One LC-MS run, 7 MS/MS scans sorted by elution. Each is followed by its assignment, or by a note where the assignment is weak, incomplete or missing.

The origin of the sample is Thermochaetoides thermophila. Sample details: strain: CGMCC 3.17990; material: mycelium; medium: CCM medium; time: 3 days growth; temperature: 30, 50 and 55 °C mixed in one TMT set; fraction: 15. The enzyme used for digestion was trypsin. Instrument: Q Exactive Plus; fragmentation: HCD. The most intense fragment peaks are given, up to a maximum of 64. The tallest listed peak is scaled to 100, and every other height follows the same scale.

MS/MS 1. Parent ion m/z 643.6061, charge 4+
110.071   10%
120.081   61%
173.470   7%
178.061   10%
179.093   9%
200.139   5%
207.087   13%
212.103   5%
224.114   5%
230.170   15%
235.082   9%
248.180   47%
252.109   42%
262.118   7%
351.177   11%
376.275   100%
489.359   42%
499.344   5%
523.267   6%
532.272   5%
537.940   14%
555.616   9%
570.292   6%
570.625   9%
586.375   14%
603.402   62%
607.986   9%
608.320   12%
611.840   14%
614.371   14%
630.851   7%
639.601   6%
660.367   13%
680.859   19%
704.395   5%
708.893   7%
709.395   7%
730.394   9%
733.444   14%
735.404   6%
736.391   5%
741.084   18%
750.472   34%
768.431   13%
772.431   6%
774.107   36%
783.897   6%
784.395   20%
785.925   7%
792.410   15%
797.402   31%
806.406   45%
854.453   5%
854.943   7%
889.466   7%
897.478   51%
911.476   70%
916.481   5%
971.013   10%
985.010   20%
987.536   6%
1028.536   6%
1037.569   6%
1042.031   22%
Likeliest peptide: [TMT6plex]-GH[Carbamidomethyl]VFSEEQRPGTPLFNIK[TMT6plex] [very weak]
Neutral mass: 2570.395 Da
Peak labels:
110.071   10% <imm(H)>
120.081   61% <imm(F)>
173.470   7% <?>
178.061   10% <?>
179.093   9% <?>
200.139   5% <?>
207.087   13% <?>
212.103   5% <?>
224.114   5% <?>
230.170   15% <whole tag>
235.082   9% <?>
248.180   47% <?>
252.109   42% <?>
262.118   7% <int FN>
351.177   11% <?>
376.275   100% <y1>
489.359   42% <y2>
499.344   5% <?>
523.267   6% <?>
532.272   5% <?>
537.940   14% <b12(3+)>
555.616   9% <?>
570.292   6% <b13(3+)>
570.625   9% <b13(3+) iso1>
586.375   14% <y3-NH3>
603.402   62% <y3>
607.986   9% <b14(3+)>
608.320   12% <b14(3+) iso1>
611.840   14% <?>
614.371   14% <?>
630.851   7% <?>
639.601   6% <?>
660.367   13% <?>
680.859   19% <?>
704.395   5% <?>
708.893   7% <?>
709.395   7% <b4-H2O>
730.394   9% <?>
733.444   14% <y4-NH3>
735.404   6% <?>
736.391   5% <?>
741.084   18% <?>
750.472   34% <y4>
768.431   13% <?>
772.431   6% <?>
774.107   36% <?>
783.897   6% <?>
784.395   20% <?>
785.925   7% <?>
792.410   15% <?>
797.402   31% <b12-H2O(2+)>
806.406   45% <b12(2+)>
854.453   5% <?>
854.943   7% <?>
889.466   7% <?>
897.478   51% <?>
911.476   70% <b14(2+)>
916.481   5% <?>
971.013   10% <?>
985.010   20% <b15(2+)>
987.536   6% <y15-H2O(2+)>
1028.536   6% <?>
1037.569   6% <y16-NH3(2+)>
1042.031   22% <b16(2+)>

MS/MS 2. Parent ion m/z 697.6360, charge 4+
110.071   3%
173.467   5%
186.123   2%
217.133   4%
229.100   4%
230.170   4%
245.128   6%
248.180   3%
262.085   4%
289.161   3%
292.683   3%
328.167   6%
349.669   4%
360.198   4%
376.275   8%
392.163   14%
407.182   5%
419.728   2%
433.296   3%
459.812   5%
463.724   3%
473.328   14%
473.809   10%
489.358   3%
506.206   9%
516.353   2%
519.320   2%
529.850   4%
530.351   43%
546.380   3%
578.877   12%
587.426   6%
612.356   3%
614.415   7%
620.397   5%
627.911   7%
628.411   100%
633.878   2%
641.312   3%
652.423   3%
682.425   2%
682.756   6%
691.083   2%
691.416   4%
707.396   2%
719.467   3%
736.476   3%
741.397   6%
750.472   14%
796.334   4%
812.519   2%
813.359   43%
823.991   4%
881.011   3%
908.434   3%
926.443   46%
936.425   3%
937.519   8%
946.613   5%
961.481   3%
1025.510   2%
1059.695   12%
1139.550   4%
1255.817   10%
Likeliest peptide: [TMT6plex]-K[TMT6plex]PYVLPVPFM[Oxidation]NVLN[Deamidated]GGSHAGGR via the M+2 peak [strong]
Mods: a TMT 6/10/11-plex tag on the N-terminus, a TMT 6/10/11-plex tag on K1, oxidation on M10 and deamidation on N14
Chemical formula: C121[13C]8H203N31[15N]2O33S
Neutral mass: 2786.515 Da (M+2 peak)
Peak labels:
110.071   3% <imm(H)>
173.467   5% <?>
186.123   2% <?>
217.133   4% <int PF-CO>
229.100   4% <?>
230.170   4% <whole tag>
245.128   6% <int PF>
248.180   3% <?>
262.085   4% <int M[Oxidation]N>
289.161   3% <y3>
292.683   3% <?>
328.167   6% <?>
349.669   4% <y8(2+)>
360.198   4% <y4>
376.275   8% <?>
392.163   14% <int PFM[Oxidation]>
407.182   5% <y9(2+)>
419.728   2% <?>
433.296   3% <?>
459.812   5% <?>
463.724   3% <y10(2+)>
473.328   14% <?>
473.809   10% <b4(2+)>
489.358   3% <?>
506.206   9% <int PFM[Oxidation]N>
516.353   2% <?>
519.320   2% <?>
529.850   4% <?>
530.351   43% <b5(2+)>
546.380   3% <?>
578.877   12% <b6(2+)>
587.426   6% <b1>
612.356   3% <?>
614.415   7% <?>
620.397   5% <?>
627.911   7% <?>
628.411   100% <b7(2+)>
633.878   2% <?>
641.312   3% <y7>
652.423   3% <?>
682.425   2% <?>
682.756   6% <?>
691.083   2% <?>
691.416   4% <?>
707.396   2% <?>
719.467   3% <?>
736.476   3% <?>
741.397   6% <?>
750.472   14% <b9(2+)>
796.334   4% <y9-NH3>
812.519   2% <?>
813.359   43% <y9>
823.991   4% <b10(2+)>
881.011   3% <b11(2+)>
908.434   3% <y10-H2O>
926.443   46% <y10>
936.425   3% <?>
937.519   8% <?>
946.613   5% <b4>
961.481   3% <y19-NH3(2+)>
1025.510   2% <y11>
1059.695   12% <b5>
1139.550   4% <y12>
1255.817   10% <b7>

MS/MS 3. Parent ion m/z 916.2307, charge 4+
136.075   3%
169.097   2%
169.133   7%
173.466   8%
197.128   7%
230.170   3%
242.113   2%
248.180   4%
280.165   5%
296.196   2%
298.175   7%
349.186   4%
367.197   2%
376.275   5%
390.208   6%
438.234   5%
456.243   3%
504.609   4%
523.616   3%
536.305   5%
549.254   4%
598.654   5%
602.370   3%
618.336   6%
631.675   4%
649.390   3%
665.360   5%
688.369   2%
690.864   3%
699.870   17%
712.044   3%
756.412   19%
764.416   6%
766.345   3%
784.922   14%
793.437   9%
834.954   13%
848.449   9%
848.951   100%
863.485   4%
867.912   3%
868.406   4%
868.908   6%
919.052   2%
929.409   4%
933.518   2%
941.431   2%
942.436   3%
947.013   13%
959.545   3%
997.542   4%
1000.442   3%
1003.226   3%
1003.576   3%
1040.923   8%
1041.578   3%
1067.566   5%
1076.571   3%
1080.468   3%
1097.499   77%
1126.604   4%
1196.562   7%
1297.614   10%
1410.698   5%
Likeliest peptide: [TMT6plex]-MK[TMT6plex]ETAESYLGQPVTSAVITVPAYFNDSQR via the M+1 peak [very strong]
Mods: a TMT 6/10/11-plex tag on the N-terminus and a TMT 6/10/11-plex tag on K2
Chemical formula: C157[13C]8H260N38[15N]2O51S
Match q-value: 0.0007
Neutral mass: 3660.894 Da (M+1 peak)
Peak labels:
136.075   3% <imm(Y)>
169.097   2% <int PA>
169.133   7% <int PV-CO>
173.466   8% <?>
197.128   7% <int PV>
230.170   3% <whole tag>
242.113   2% <?>
248.180   4% <?>
280.165   5% <int PVT-H2O>
296.196   2% <?>
298.175   7% <int PVT>
349.186   4% <?>
367.197   2% <?>
376.275   5% <?>
390.208   6% <y3>
438.234   5% <?>
456.243   3% <int PVTSA>
504.609   4% <?>
523.616   3% <?>
536.305   5% <?>
549.254   4% <y9(2+)>
598.654   5% <?>
602.370   3% <?>
618.336   6% <b7(2+)>
631.675   4% <?>
649.390   3% <?>
665.360   5% <?>
688.369   2% <?>
690.864   3% <b8-H2O(2+)>
699.870   17% <b8(2+)>
712.044   3% <?>
756.412   19% <b9(2+)>
764.416   6% <?>
766.345   3% <y6>
784.922   14% <b10(2+)>
793.437   9% <?>
834.954   13% <?>
848.449   9% <?>
848.951   100% <b11(2+)>
863.485   4% <?>
867.912   3% <?>
868.406   4% <?>
868.908   6% <?>
919.052   2% <?>
929.409   4% <y7>
933.518   2% <?>
941.431   2% <?>
942.436   3% <?>
947.013   13% <b13(2+)>
959.545   3% <?>
997.542   4% <b14(2+)>
1000.442   3% <y8>
1003.226   3% <?>
1003.576   3% <?>
1040.923   8% <?>
1041.578   3% <?>
1067.566   5% <b16-H2O(2+)>
1076.571   3% <b16(2+)>
1080.468   3% <y9-NH3>
1097.499   77% <y9>
1126.604   4% <?>
1196.562   7% <y10>
1297.614   10% <y11>
1410.698   5% <y12>

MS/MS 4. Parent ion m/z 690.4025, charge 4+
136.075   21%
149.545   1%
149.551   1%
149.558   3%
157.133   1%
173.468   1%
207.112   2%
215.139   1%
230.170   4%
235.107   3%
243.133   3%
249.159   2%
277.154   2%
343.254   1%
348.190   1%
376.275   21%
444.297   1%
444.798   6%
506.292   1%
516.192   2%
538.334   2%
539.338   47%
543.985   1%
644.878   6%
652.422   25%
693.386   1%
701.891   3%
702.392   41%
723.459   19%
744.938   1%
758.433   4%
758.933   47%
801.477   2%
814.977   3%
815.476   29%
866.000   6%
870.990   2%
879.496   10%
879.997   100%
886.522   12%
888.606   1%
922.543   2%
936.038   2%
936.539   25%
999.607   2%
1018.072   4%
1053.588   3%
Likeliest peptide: [TMT6plex]-LTSK[TMT6plex]PSTDDLLEIYALYK[TMT6plex] via the M+1 peak [very strong]
Mods: a TMT 6/10/11-plex tag on the N-terminus, a TMT 6/10/11-plex tag on K4 and a TMT 6/10/11-plex tag on K18
Chemical formula: C119[13C]12H212N23[15N]3O37
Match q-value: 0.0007
Neutral mass: 2757.581 Da (M+1 peak)
Peak labels:
136.075   21% <imm(Y)>
149.545   1% <?>
149.551   1% <?>
149.558   3% <?>
157.133   1% <?>
173.468   1% <?>
207.112   2% <int YA-CO>
215.139   1% <int LE-CO>
230.170   4% <whole tag>
235.107   3% <int YA>
243.133   3% <int LE>
249.159   2% <int IY-CO>
277.154   2% <int IY>
343.254   1% <b1>
348.190   1% <int IYA>
376.275   21% <y1>
444.297   1% <b2>
444.798   6% <b4(2+)>
506.292   1% <?>
516.192   2% <int PSTDD>
538.334   2% <?>
539.338   47% <y2>
543.985   1% <?>
644.878   6% <b8(2+)>
652.422   25% <y3>
693.386   1% <b9-H2O(2+)>
701.891   3% <?>
702.392   41% <b9(2+)>
723.459   19% <y4>
744.938   1% <?>
758.433   4% <?>
758.933   47% <b10(2+)>
801.477   2% <?>
814.977   3% <?>
815.476   29% <b11(2+)>
866.000   6% <?>
870.990   2% <b12-H2O(2+)>
879.496   10% <?>
879.997   100% <b12(2+)>
886.522   12% <y5>
888.606   1% <?>
922.543   2% <?>
936.038   2% <?>
936.539   25% <b13(2+)>
999.607   2% <y6>
1018.072   4% <b14(2+)>
1053.588   3% <b15(2+)>

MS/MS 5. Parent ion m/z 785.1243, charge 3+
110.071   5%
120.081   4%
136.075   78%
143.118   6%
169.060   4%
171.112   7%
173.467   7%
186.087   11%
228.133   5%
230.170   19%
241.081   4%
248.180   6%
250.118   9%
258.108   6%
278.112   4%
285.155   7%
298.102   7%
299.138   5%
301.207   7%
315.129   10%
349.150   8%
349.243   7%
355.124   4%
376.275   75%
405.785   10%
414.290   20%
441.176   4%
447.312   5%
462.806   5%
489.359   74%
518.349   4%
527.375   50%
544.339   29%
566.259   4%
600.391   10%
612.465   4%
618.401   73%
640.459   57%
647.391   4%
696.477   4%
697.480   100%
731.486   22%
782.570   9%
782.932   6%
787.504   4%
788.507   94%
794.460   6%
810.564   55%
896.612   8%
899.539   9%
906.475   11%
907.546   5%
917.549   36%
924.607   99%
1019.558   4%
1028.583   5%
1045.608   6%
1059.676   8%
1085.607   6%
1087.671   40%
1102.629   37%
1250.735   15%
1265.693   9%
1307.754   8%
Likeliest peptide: [TMT6plex]-ALLIGINYYGQEGLELK[TMT6plex] via the M+1 peak [very strong]
Mods: a TMT 6/10/11-plex tag on the N-terminus and a TMT 6/10/11-plex tag on K17
Chemical formula: C104[13C]8H180N22[15N]2O30
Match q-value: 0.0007
Neutral mass: 2352.351 Da (M+1 peak)
Peak labels:
110.071   5% <?>
120.081   4% <?>
136.075   78% <imm(Y)>
143.118   6% <int IG-CO>
169.060   4% <?>
171.112   7% <int IG>
173.467   7% <?>
186.087   11% <int GQ>
228.133   5% <int IN>
230.170   19% <whole tag>
241.081   4% <?>
248.180   6% <?>
250.118   9% <int NY-CO>
258.108   6% <int QE>
278.112   4% <int NY>
285.155   7% <int GIN>
298.102   7% <?>
299.138   5% <?>
301.207   7% <b1>
315.129   10% <int GQE>
349.150   8% <int YGQ>
349.243   7% <?>
355.124   4% <?>
376.275   75% <y1>
405.785   10% <?>
414.290   20% <b2>
441.176   4% <int NYY>
447.312   5% <?>
462.806   5% <?>
489.359   74% <y2>
518.349   4% <?>
527.375   50% <b3>
544.339   29% <?>
566.259   4% <?>
600.391   10% <y3-H2O>
612.465   4% <a4>
618.401   73% <y3>
640.459   57% <b4>
647.391   4% <?>
696.477   4% <?>
697.480   100% <b5>
731.486   22% <y4>
782.570   9% <a6>
782.932   6% <?>
787.504   4% <?>
788.507   94% <y5>
794.460   6% <?>
810.564   55% <b6>
896.612   8% <a7>
899.539   9% <y6-H2O>
906.475   11% <?>
907.546   5% <?>
917.549   36% <y6>
924.607   99% <b7>
1019.558   4% <?>
1028.583   5% <y7-NH3>
1045.608   6% <y7>
1059.676   8% <a8>
1085.607   6% <y8-NH3>
1087.671   40% <b8>
1102.629   37% <y8>
1250.735   15% <b9>
1265.693   9% <y9>
1307.754   8% <b10>

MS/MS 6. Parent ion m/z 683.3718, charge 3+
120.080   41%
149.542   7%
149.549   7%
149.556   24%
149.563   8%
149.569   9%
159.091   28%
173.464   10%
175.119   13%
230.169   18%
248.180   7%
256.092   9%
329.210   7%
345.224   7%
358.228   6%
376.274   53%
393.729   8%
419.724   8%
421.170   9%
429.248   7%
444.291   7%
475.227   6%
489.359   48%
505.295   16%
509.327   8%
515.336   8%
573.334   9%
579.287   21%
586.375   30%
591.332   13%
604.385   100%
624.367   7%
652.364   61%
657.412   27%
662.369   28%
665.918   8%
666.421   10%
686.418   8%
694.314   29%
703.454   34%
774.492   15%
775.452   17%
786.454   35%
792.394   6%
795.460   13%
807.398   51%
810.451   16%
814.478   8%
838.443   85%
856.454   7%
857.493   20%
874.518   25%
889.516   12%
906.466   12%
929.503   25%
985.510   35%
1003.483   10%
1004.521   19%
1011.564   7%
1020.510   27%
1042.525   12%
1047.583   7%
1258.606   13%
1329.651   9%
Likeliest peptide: [TMT6plex]-VFDALNDIDQLEVGIR via the M+2 peak [very strong]
Mods: a TMT 6/10/11-plex tag on the N-terminus
Chemical formula: C88[13C]4H149N22[15N]O29
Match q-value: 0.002
Neutral mass: 2047.094 Da (M+2 peak)
Peak labels:
120.080   41% <imm(F)>
149.542   7% <?>
149.549   7% <?>
149.556   24% <?>
149.563   8% <?>
149.569   9% <?>
159.091   28% <?>
173.464   10% <?>
175.119   13% <y1>
230.169   18% <whole tag>
248.180   7% <?>
256.092   9% <?>
329.210   7% <?>
345.224   7% <y3>
358.228   6% <?>
376.274   53% <?>
393.729   8% <?>
419.724   8% <?>
421.170   9% <?>
429.248   7% <?>
444.291   7% <y4>
475.227   6% <?>
489.359   48% <?>
505.295   16% <?>
509.327   8% <?>
515.336   8% <?>
573.334   9% <y5>
579.287   21% <?>
586.375   30% <?>
591.332   13% <b3>
604.385   100% <?>
624.367   7% <?>
652.364   61% <?>
657.412   27% <?>
662.369   28% <b4>
665.918   8% <?>
666.421   10% <?>
686.418   8% <y6>
694.314   29% <?>
703.454   34% <?>
774.492   15% <?>
775.452   17% <b5>
786.454   35% <?>
792.394   6% <?>
795.460   13% <?>
807.398   51% <?>
810.451   16% <?>
814.478   8% <y7>
838.443   85% <?>
856.454   7% <?>
857.493   20% <?>
874.518   25% <?>
889.516   12% <?>
906.466   12% <?>
929.503   25% <y8>
985.510   35% <?>
1003.483   10% <?>
1004.521   19% <b7>
1011.564   7% <?>
1020.510   27% <?>
1042.525   12% <?>
1047.583   7% <?>
1258.606   13% <?>
1329.651   9% <?>

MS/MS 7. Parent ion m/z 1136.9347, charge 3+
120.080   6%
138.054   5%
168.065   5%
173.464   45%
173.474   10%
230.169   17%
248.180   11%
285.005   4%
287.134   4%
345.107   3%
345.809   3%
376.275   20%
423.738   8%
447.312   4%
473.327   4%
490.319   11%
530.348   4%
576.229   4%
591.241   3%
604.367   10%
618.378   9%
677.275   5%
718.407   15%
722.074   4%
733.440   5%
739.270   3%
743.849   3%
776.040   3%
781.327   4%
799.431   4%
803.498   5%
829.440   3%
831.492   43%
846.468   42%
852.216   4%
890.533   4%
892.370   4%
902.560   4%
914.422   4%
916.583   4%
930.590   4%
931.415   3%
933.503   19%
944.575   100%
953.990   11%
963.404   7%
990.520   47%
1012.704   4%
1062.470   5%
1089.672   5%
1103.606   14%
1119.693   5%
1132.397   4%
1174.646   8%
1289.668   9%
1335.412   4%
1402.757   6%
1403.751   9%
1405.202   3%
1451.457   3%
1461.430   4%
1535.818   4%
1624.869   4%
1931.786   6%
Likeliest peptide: [TMT6plex]-NFINLIPSEN[Deamidated]FTSQAVLDALGSPMQNK[TMT6plex] via the M+1 peak [moderate] or [TMT6plex]-NFINLIPSENFTSQ[Deamidated]AVLDALGSPMQNK[TMT6plex] via the M+1 peak [very weak]
Neutral mass: 3407.782 Da (M+1 peak)
Peak labels (top candidate):
120.080   6% <imm(F)>
138.054   5% <?>
168.065   5% <?>
173.464   45% <?>
173.474   10% <?>
230.169   17% <whole tag>
248.180   11% <?>
285.005   4% <?>
287.134   4% <int SQA>
345.107   3% <?>
345.809   3% <?>
376.275   20% <y1>
423.738   8% <y5(2+)>
447.312   4% <?>
473.327   4% <?>
490.319   11% <y2>
530.348   4% <?>
576.229   4% <int PSEN[Deamidated]F>
591.241   3% <?>
604.367   10% <b3>
618.378   9% <y3>
677.275   5% <int PSEN[Deamidated]FT>
718.407   15% <b4>
722.074   4% <?>
733.440   5% <?>
739.270   3% <?>
743.849   3% <?>
776.040   3% <?>
781.327   4% <?>
799.431   4% <?>
803.498   5% <a5>
829.440   3% <y5-NH3>
831.492   43% <b5>
846.468   42% <y5>
852.216   4% <?>
890.533   4% <?>
892.370   4% <?>
902.560   4% <?>
914.422   4% <?>
916.583   4% <a6>
930.590   4% <?>
931.415   3% <?>
933.503   19% <y6>
944.575   100% <b6>
953.990   11% <?>
963.404   7% <?>
990.520   47% <y7>
1012.704   4% <?>
1062.470   5% <?>
1089.672   5% <?>
1103.606   14% <y8>
1119.693   5% <?>
1132.397   4% <?>
1174.646   8% <y9>
1289.668   9% <y10>
1335.412   4% <?>
1402.757   6% <y11>
1403.751   9% <y11 iso1>
1405.202   3% <?>
1451.457   3% <?>
1461.430   4% <?>
1535.818   4% <?>
1624.869   4% <?>
1931.786   6% <?>